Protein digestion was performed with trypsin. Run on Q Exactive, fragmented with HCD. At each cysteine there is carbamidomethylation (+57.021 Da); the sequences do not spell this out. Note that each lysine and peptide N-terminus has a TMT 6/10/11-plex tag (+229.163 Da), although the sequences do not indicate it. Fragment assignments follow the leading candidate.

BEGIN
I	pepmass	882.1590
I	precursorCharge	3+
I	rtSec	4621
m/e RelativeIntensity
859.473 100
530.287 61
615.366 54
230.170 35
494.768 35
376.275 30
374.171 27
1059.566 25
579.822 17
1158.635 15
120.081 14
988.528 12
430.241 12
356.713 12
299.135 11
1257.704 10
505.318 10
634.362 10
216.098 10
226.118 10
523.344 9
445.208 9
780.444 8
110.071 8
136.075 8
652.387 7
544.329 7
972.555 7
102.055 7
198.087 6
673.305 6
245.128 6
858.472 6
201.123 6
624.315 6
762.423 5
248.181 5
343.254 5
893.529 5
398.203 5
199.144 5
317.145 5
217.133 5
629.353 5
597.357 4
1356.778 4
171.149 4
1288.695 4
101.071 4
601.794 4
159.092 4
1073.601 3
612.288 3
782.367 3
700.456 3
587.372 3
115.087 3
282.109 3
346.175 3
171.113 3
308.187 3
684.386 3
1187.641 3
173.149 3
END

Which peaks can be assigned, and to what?
376.28 y1 +K | 505.32 y2 +E | 634.36 y3 +E | 762.42 y4 +Q | 430.24 y5²⁺ +P | 972.56 y6 +I | 1073.60 y7 +T | 1187.64 y8 +N | 1288.70 y9 +T | 343.25 b1 +I | 544.33 b3 +NS | 615.37 b4 +A | 988.53 b7 +PFE | 1059.57 b8 +A | 1158.64 b9 +V | 1257.70 b10 +V | 1356.78 b11 +V | 597.36 b4-H2O | 587.37 a4 | 171.11 internal AV | 171.15 internal VV-CO | 198.09 internal TN-H2O | 199.14 internal VV | 201.12 internal VT | 216.10 internal TN | 217.13 internal PF-CO | 226.12 internal PQ | 245.13 internal PF | 299.14 internal TNT-H2O | 317.15 internal TNT | 374.17 internal PFE | 445.21 internal APFE | 101.07 imm(Q) | 102.06 imm(E) | 120.08 imm(F) | 230.17 intact tag

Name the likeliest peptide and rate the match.
INSAPFEAVVVTNTIPQEEK [confident]

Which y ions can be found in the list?
y1, y2, y3, y4, y5, y6, y7, y8 and y9.

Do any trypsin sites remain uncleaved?
No site was missed.

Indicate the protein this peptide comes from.
ribose-phosphate diphosphokinase (LOC100699971, A0A669CGJ7), residues 261 to 280.

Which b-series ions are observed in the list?
b1, b3, b4, b7, b8, b9, b10 and b11.